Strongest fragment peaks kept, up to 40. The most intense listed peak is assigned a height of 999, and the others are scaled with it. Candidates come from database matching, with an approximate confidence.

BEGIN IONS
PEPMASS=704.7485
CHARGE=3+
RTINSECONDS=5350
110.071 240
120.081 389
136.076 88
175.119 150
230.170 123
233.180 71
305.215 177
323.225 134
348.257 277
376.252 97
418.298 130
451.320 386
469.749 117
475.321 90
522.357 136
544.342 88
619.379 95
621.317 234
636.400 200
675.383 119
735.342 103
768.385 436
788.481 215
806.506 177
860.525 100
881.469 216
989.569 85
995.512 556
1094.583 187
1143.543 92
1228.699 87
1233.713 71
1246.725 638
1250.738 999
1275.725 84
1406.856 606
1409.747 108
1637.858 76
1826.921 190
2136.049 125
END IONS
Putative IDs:
1. [TMTpro]-SNDFIGGVVLGINAK[TMTpro] | 0.99
Modifications: a TMTpro tag on the N-terminus and a TMTpro tag on K15 | Molecular formula: C83[13C]14H160N20[15N]4O27 | Calculated monoisotopic mass: 2111.2236 Da | Error: +0.0 ppm | Bond coverage: 9 of 14 | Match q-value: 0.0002 | Protein: Double C2-like domain-containing protein beta (Doc2b, P70610) | Location: 363-377 | Species: Rattus norvegicus | Observed mass: 2111.224 Da | Order taken from the database: S1-D3, V9-L10, G11-I12
Fragment annotation:
imm F	120.081
intact tag	305.215
y1	451.320
y2	522.357
y3-NH3	619.379
b3	621.317
y3	636.400
b4	768.385
y5	806.506
b5	881.469
b7	995.512
b8	1094.583

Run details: The sample comes from Rattus norvegicus. Conditions of this sample: material: hippocampus; time: young adult (8 weeks old at start); tmt mix: ethanol gavage and water gavage rats; fraction: 14. Digested with trypsin. For these measurements the instrument was Q Exactive HF.